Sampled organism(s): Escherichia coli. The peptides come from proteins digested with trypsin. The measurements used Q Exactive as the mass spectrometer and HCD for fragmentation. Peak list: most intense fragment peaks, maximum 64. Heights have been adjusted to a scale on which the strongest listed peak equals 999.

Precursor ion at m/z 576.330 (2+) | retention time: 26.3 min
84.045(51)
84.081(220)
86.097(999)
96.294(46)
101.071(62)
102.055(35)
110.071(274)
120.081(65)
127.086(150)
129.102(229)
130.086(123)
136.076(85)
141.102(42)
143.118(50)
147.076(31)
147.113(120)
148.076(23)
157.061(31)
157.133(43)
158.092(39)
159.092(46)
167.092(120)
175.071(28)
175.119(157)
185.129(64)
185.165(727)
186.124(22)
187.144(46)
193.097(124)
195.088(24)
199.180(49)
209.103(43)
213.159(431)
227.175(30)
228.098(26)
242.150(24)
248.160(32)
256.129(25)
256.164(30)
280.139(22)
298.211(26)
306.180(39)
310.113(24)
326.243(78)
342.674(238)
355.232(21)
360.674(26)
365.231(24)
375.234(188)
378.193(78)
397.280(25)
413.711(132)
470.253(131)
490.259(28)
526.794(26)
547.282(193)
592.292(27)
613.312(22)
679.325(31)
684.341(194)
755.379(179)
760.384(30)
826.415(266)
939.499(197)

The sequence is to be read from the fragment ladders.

The precursor appears at m/z 576.330 with charge 2+; its neutral mass is 1150.645 Da.

Reading the y ions from the C-terminus, with water plus a proton (19.018) as the start:
y1 175.119: +156.101 = R
y3 375.234: +200.115 = perhaps L/I + S, or T + V (order unknown)
y4 490.259: +115.025 = maybe D
y5 547.282: +57.023 = G
y6 684.341: +137.059 = H
y7 755.379: +71.038 = A
y8 826.415: +71.036 = A
y9 939.499: +113.084 = L/I
From the end of the y ladder to the whole peptide (MH+): 212.15 = perhaps L/I + V (order unknown)

The b series goes from the N-terminus, and its starting value is a proton (1.007):
b2 213.159: +212.152 = perhaps L/I + V (order unknown)
b3 326.243: +113.084 = L/I
b4 397.280: +71.037 = A

The steps fix (212.152 Da)LAAHG(115.025 Da)(200.115 Da)R, where a mass stands for residues that they leave open. I and L are not distinguished.

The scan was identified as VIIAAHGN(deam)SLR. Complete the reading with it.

The gap of 212.152 is VI, calculated 212.152.
The gap of 115.025 is N(deam), calculated 115.027.
The gap of 200.115 is SL, calculated 200.116.
Its calculated mass is 1150.646 Da, and the precursor gives 1150.645.

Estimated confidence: 0.99
Explained peaks:
ion	m/z
L/I immonium	86.097
a2	185.165
b2	213.159
H immonium	110.071
y8	826.415
y6++	342.674
y9	939.499
y6	684.341
y5	547.282
y3	375.234
y7	755.379
y1	175.119
y8++	413.711
y9++	470.253
HG-CO internal	167.092
y7++	378.193
b3	326.243
IA internal	185.129
II-CO internal	199.180
AH internal	209.103
IA-CO internal	157.133
y1-NH3	158.092
IAA internal	256.164
II internal	227.175
y4	490.259
IIA internal	298.211
y10++	526.794
b4	397.280
HGN(deam) internal	310.113
HG internal	195.088
AAH internal	280.139